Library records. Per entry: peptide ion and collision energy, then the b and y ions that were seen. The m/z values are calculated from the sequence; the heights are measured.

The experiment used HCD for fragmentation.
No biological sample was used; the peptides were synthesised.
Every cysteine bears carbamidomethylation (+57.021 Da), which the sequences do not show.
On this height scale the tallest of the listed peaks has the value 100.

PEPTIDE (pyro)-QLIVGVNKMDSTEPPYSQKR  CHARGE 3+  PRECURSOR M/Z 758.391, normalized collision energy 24
175.12 <2%> y1
338.21 <12%> b3
389.71 <3%> y6++
437.28 <7%> b4
438.24 <100%> y7++
494.30 <7%> b5
502.76 <3%> y8++
518.30 <2%> y4
541.29 <2%> b10++
593.37 <4%> b6
596.80 <5%> y10++
681.37 <2%> y5
719.84 <2%> y12++
778.42 <13%> y6
783.88 <2%> y13++
840.90 <8%> y14++
875.47 <42%> y7
890.44 <2%> y15++
918.95 <23%> y16++
966.54 <3%> b9
968.48 <8%> y17++
1004.52 <3%> y8
1081.57 <5%> b10
1168.60 <2%> b11
1269.65 <2%> b12
1398.69 <12%> b13

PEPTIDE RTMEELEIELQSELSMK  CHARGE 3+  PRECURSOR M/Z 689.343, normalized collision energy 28
365.19 <17%> y3
380.69 <8%> b6++
445.21 <9%> b7++
478.27 <7%> y4
566.27 <14%> b9++
607.31 <14%> y5
647.28 <25%> b5
694.34 <49%> y6
760.37 <29%> b6
822.40 <40%> y7
889.41 <100%> b7
935.49 <33%> y8
1002.49 <38%> b8
1064.53 <41%> y9
1131.54 <47%> b9
1177.61 <14%> y10
1244.62 <5%> b10

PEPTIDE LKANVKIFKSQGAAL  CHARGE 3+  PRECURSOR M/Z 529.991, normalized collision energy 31
132.10 <90%> y1
203.14 <53%> y2
242.19 <27%> b2
313.22 <6%> b3
327.72 <5%> b6++
384.26 <8%> b7++
457.79 <5%> b8++
526.33 <27%> b5
546.29 <5%> y6
629.39 <11%> b11++
638.37 <5%> y12++
654.43 <15%> b6
657.90 <5%> b12++
673.89 <100%> y13++
674.38 <71%> y7
693.42 <56%> b13++
728.94 <77%> b14++
737.94 <44%> y14++
767.51 <6%> b7
821.45 <21%> y8
914.58 <5%> b8
934.54 <13%> y9
1062.63 <5%> y10

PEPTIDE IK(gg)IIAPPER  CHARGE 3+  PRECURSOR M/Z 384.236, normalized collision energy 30
175.12 <27%> y1
201.11 <2%> y3++
249.64 <43%> y4++
304.16 <4%> y2
356.23 <19%> b2
401.21 <100%> y3
469.31 <26%> b3
498.27 <77%> y4
569.30 <19%> y5
582.40 <12%> b4
653.43 <11%> b5
682.39 <3%> y6

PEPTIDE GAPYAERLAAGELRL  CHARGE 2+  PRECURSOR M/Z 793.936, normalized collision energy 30
132.10 <10%> y1
226.12 <13%> b3
288.20 <33%> y2
401.29 <100%> y3
460.22 <7%> b5
499.81 <37%> y9++
587.35 <7%> y5
589.26 <7%> b6
658.39 <13%> y6
728.39 <37%> b14++
729.43 <30%> y7
729.91 <10%> y13++
745.36 <10%> b7
842.51 <17%> y8
858.45 <7%> b8
929.48 <13%> b9
1000.52 <10%> b10
1186.59 <67%> b12

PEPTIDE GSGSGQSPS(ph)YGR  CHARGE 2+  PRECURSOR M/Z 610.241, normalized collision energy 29
145.06 <27%> b2
175.12 <13%> y1
232.14 <39%> y2
289.11 <30%> b4
395.20 <23%> y3
474.19 <19%> b6
562.20 <19%> y4
659.25 <76%> y5
746.29 <100%> y6
931.37 <55%> y8
1018.40 <13%> y9
1075.42 <15%> y10

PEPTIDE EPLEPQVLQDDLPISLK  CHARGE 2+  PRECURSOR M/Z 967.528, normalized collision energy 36
147.11 <17%> y1
227.10 <9%> b2
260.20 <13%> y2
340.19 <21%> b3
347.23 <43%> y3
460.31 <5%> y4
469.23 <16%> b4
557.37 <100%> y5
670.45 <30%> y6
785.48 <13%> y7
793.41 <4%> b7
900.50 <15%> y8
1028.56 <16%> y9
1141.65 <27%> y10
1240.71 <10%> y11
1264.61 <5%> b11
1465.83 <24%> y13

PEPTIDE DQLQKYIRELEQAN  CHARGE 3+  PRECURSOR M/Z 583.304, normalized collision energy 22
133.06 <63%> y1
204.10 <17%> y2
244.09 <7%> b2
332.16 <3%> y3
357.18 <2%> b3
485.24 <1%> b4
523.29 <2%> b8++
644.36 <8%> b10++
696.37 <1%> y11++
708.88 <25%> b11++
752.91 <4%> y12++
772.91 <57%> b12++
808.43 <100%> b13++